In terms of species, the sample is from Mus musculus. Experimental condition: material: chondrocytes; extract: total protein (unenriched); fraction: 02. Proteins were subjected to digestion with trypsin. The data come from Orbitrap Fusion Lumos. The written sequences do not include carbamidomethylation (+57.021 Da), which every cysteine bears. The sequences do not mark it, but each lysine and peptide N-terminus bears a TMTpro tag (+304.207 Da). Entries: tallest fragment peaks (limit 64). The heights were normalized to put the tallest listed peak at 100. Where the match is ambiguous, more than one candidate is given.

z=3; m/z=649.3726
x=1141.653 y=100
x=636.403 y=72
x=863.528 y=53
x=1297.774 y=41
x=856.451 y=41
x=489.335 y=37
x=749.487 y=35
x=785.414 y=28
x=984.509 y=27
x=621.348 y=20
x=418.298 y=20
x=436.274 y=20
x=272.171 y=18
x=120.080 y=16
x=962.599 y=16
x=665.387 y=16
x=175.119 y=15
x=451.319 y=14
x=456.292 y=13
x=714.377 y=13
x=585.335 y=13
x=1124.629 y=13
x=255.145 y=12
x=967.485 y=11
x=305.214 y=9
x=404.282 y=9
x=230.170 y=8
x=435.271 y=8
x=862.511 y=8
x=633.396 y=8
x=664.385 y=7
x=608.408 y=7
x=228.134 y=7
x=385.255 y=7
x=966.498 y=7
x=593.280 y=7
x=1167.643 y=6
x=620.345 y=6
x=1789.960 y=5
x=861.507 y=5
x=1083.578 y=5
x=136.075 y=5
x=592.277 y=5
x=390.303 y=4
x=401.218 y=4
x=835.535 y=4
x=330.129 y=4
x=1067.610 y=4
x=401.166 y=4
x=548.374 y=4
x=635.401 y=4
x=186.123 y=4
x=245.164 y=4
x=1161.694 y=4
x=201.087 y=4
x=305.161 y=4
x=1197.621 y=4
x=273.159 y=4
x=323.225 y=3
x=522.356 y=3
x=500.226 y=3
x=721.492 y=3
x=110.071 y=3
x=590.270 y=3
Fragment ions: b3+ at 636.403, b5+ at 863.528, y8+ at 856.451, b2+ at 489.335, b4+ at 749.487, y7+ at 785.414, y9+ at 984.509, b1+ at 418.298, y2+ at 272.171, imm. F at 120.080, b6+ at 962.599, y1+ at 175.119, y4+ at 456.292, y6+ at 714.377, y5+ at 585.335, y2-NH3+ at 255.145, y9-NH3+ at 967.485, intact tag at 305.214, a3+ at 608.408, int. LN at 228.134, y3+ at 385.255, y9-H2O+ at 966.498, y10+ at 1083.578, a1+ at 390.303, a5+ at 835.535, int. AEE at 330.129, int. AAEE at 401.166, b8+ at 1161.694, int. AE at 201.087, y11+ at 1197.621, a4+ at 721.492
Proposed sequence: LAFLNVQAAEEALPR
Confidence in the match: 99%
Also possible: none in contention
Chemical formula: C82[13C]7H145N21[15N]2O25
Calculated mass: 1945.0958 Da
Mass error: +0.1 ppm
Share of listed intensity explained: 59%
Bonds covered: 14 of 14
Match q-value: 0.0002
Protein: Glycerol-3-phosphate dehydrogenase, mitochondrial (Gpd2, Q64521)
Taxon: Mus musculus
Residues the ladder does not order: none